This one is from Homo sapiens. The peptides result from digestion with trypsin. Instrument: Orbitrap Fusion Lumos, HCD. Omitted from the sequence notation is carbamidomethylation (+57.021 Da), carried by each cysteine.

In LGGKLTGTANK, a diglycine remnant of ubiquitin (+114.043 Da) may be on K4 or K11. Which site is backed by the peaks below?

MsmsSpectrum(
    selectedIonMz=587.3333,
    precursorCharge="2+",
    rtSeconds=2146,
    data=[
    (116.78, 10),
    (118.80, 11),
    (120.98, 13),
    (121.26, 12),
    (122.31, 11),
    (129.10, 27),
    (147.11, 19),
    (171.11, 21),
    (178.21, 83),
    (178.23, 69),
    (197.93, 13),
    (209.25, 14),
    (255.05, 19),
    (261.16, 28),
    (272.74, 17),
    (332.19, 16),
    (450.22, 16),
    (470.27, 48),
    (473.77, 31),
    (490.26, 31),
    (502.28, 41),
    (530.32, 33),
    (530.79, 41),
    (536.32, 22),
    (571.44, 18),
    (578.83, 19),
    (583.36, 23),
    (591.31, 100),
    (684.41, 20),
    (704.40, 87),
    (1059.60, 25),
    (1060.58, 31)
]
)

ion(s): b4 at 470.27, y6 at 591.31 and y7 at 704.40 | fits: K4 | does not fit: K11. The modified residue is K4: LGGK(gg)LTGTANK.

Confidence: very high
Fragment assignments:
* 129.10 = y1-H2O
* 147.11 = y1
* 171.11 = b2
* 261.16 = y2
* 470.27 = b4
* 473.77 = y8++
* 490.26 = y5
* 502.28 = y9++
* 530.79 = y10++
* 583.36 = b5
* 591.31 = y6
* 684.41 = b6
* 704.40 = y7
* 1060.58 = y10